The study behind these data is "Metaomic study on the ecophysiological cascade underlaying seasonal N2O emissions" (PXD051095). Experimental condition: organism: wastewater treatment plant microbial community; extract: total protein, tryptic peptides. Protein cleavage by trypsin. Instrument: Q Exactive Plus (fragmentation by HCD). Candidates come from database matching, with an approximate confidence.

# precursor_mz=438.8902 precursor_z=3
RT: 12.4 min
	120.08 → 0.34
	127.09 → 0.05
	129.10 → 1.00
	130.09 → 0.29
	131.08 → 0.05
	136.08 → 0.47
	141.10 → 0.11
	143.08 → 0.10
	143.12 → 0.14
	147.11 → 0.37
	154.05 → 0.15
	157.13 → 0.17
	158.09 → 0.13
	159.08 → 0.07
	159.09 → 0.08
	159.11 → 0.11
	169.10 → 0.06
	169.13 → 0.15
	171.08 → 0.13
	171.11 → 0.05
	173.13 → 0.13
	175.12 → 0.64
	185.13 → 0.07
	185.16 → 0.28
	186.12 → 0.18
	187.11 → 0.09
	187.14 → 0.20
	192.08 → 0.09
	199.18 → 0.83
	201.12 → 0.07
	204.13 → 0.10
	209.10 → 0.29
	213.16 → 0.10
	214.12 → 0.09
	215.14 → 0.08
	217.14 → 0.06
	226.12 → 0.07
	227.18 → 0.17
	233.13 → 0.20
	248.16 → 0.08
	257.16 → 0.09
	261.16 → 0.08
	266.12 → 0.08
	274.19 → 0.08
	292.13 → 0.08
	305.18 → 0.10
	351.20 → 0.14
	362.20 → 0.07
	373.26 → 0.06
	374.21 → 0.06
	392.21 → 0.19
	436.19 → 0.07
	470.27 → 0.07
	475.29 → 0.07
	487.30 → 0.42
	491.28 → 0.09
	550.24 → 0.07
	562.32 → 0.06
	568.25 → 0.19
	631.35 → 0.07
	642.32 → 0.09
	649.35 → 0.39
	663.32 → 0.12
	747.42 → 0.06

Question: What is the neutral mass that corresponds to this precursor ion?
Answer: Neutral mass: 1313.649 Da; formula: (m/z − 1.00728) × 3.

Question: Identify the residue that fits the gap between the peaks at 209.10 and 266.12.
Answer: The step is 57.02; glycine (G) has residue mass 57.02 and matches it.

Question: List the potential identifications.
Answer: AHGSTNPYNVVR
Probability correct: 99%

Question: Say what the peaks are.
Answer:
- y1, 175.12
- imm Y, 136.08
- y4, 487.30
- b2, 209.10
- b6, 568.25
- y1-NH3, 158.09
- y2-NH3, 257.16
- y2, 274.19
- b3, 266.12
- b6-H2O, 550.24
- b5-H2O, 436.19
- y4-NH3, 470.27
- y3, 373.26
- y6++, 374.21
- y6, 747.42

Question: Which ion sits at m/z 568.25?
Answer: m/z 568.25 is identified as b6, representing the first 6 residues (AHGSTN), charge 1+.